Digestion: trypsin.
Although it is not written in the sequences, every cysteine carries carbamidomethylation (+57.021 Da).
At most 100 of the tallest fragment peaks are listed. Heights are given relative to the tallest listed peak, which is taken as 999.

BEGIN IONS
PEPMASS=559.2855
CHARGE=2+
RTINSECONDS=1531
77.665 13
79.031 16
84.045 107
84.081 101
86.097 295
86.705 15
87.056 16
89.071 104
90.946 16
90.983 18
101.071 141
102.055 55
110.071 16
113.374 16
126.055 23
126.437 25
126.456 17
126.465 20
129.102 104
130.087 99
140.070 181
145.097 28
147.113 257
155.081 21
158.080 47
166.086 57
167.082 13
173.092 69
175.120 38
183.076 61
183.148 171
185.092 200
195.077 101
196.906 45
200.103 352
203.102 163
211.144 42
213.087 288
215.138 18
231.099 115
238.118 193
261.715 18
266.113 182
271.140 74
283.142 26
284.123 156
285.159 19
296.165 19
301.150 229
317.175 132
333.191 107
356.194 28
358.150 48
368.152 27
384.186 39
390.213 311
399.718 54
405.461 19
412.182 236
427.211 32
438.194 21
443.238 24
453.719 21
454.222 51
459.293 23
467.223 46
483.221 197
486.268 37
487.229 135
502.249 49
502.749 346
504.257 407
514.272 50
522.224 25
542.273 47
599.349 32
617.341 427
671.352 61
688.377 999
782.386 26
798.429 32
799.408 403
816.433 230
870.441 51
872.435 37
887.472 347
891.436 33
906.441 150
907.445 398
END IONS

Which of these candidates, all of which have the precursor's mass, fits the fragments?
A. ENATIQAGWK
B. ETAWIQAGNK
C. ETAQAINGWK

The answer is C. A count of matched b and y ions gives 3 for A, 4 for B and 9 for C.

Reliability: 99%
Matched peaks:
| m/z | ion |
|---|---|
| 147.113 | y1 |
| 333.191 | y2 |
| 390.213 | y3 |
| 504.257 | y4 |
| 617.341 | y5 |
| 688.377 | y6 |
| 816.433 | y7 |
| 887.472 | y8 |
| 231.099 | b2 |
| 129.102 | y1-H2O |
| 130.087 | y1-NH3 |
| 487.229 | y4-NH3 |
| 671.352 | y6-NH3 |
| 799.408 | y7-NH3 |
| 870.441 | y8-NH3 |
| 213.087 | b2-H2O |
| 284.123 | b3-H2O |
| 412.182 | b4-H2O |
| 483.221 | b5-H2O |
| 102.055 | a1 |
| 203.102 | a2 |
| 145.097 | internal-TA-CO |
| 155.081 | internal-TA-H2O |
| 173.092 | internal-TA |
| 200.103 | internal-AQ |
| 271.140 | internal-AQA |
| 283.142 | internal-TAQ-H2O |
| 301.150 | internal-TAQ |
| 356.194 | internal-AING |
| 358.150 | internal-NGW |
| 84.045 | Imm-E-H2O |
| 84.081 | Imm-K-NH3 |
| 86.097 | Imm-L/I |
| 87.056 | Imm-N |
| 101.071 | Imm-Q |